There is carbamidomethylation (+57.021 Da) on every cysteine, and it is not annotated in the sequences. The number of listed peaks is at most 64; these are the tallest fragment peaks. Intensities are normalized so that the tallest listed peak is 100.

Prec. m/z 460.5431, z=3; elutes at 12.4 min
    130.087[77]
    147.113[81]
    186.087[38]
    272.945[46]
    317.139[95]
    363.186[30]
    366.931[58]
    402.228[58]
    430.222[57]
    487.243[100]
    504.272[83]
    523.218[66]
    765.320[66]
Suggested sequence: RCIGQGGQCSEK, secure
Calculated mass: 1378.6082 Da
Mass error: -0.5 ppm
Bond coverage: 7 of 11
Source protein: Complement factor properdin (CFP, F6SP74)
Location: 102-113
Precursor neutral mass: 1378.607 Da
Peak annotations: 487.24 b4 | 317.14 b2 | 147.11 y1 | 130.09 y1-NH3 | 765.32 y7 | 523.22 y4 | 402.23 a3 | 430.22 b3 | 186.09 int(GQ) | 363.19 y3

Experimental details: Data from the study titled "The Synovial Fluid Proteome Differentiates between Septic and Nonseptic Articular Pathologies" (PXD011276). Sample source (organism): Equus caballus. The study profiles the equine synovial fluid proteome to find protein markers that separate septic from non-septic joint disease, and osteoarthritis from osteochondrosis. Synovial fluid from clinically diagnosed horses and from healthy abattoir joints was compared by label-free quantitative proteomics. The runs here cover the healthy, osteoarthritis and osteochondrosis groups. The protease here was trypsin. The measurements were made on Q Exactive.